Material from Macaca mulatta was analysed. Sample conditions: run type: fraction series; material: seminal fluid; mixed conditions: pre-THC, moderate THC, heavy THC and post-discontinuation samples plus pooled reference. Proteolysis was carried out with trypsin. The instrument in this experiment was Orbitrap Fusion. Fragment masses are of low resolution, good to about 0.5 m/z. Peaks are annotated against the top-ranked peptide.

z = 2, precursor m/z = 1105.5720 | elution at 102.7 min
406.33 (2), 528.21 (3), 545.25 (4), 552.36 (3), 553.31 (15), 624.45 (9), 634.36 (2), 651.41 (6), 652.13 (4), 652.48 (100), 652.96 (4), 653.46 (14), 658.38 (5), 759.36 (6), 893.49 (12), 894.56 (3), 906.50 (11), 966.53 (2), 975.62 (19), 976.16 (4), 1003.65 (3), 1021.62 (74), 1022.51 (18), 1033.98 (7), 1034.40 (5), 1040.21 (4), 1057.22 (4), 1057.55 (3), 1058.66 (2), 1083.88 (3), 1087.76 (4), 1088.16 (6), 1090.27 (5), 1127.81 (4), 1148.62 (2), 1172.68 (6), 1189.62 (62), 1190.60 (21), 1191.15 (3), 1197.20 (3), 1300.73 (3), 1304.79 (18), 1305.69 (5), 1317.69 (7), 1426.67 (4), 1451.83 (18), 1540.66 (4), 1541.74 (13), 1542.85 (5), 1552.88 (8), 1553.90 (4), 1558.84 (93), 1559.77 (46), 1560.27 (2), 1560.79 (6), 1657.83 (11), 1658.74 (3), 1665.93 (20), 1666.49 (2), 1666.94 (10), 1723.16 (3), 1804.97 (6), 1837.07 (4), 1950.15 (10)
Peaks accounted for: y(5) 545.25, y(6) 658.38, y(7) 759.36, y(8) 906.50, y(11) 1189.62, y(12) 1317.69, y(15) 1558.84, y(16) 1657.83, y(17) 1804.97, b(1) 406.33, b(2) 553.31, b(3) 652.48, b(6) 893.49, b(7) 1021.62, b(10) 1304.79, b(11) 1451.83, b(12) 1552.88, b(13) 1665.93, b(15) 1837.07, b(16) 1950.15, y(5)-NH3 528.21, y(11)-NH3 1172.68, y(12)-NH3 1300.73, y(15)-NH3 1541.74, b(3)-H2O 634.36, b(7)-H2O 1003.65, a(3) 624.45, b(6) M+1 894.56, b(7) M+1 1022.51, y(11) M+1 1190.60, b(10) M+1 1305.69, y(15)-NH3 M+1 1542.85, b(12) M+1 1553.90, y(15) M+1 1559.77, y(16) M+1 1658.74
Candidates:
#1 [TMTpro]-TFVPGSQPGEFTLGNIQN: 99%
Chemical formula: C93[13C]7H153N23[15N]2O31
Calculated monoisotopic mass: 2209.1340 Da
Precursor mass error: -2.1 ppm
Intensity explained: 82%
Bond coverage: 11 of 17
Residues whose order the peaks leave open: P4-S6, P8-E10, G14-N15, Q17-N18